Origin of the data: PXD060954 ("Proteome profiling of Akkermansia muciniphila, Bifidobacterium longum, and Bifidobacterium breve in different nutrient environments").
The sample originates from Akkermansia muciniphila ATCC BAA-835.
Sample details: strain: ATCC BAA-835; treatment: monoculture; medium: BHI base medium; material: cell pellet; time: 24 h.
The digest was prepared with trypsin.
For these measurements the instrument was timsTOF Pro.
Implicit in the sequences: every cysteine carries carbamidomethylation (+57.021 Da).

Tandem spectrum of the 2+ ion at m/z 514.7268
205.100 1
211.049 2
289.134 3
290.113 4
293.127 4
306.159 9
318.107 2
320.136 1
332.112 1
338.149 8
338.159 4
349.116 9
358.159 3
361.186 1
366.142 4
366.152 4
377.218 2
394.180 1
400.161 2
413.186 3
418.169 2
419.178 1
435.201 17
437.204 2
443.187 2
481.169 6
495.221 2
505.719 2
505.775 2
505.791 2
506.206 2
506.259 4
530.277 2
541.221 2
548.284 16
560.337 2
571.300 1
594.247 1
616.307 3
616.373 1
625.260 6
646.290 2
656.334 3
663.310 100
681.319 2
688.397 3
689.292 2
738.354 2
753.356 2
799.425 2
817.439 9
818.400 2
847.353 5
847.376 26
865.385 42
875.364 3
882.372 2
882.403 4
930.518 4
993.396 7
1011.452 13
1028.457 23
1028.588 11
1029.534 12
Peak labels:
306.159 y2
435.201 y3
548.284 y4
663.310 y5
865.385 y6
366.142 b2
481.169 b3
594.247 b4
289.134 y2-NH3
418.169 y3-NH3
530.277 y4-H2O
646.290 y5-NH3
847.376 y6-H2O
338.149 a2
505.719 precursor-H2O^2
290.113 int(W[Oxidation]D-CO)
318.107 int(W[Oxidation]D)
358.159 int(DIE)
Best hit: YW[Oxidation]DIEMR (prob. 0.90)
Mods: oxidation on W2
Calculated mass: 1027.4433 Da
Error: -4.1 ppm
Share of listed intensity explained: 58%
Cleavages seen: 5 of 6
Species: Akkermansia muciniphila
Residues whose order the peaks leave open: M6-R7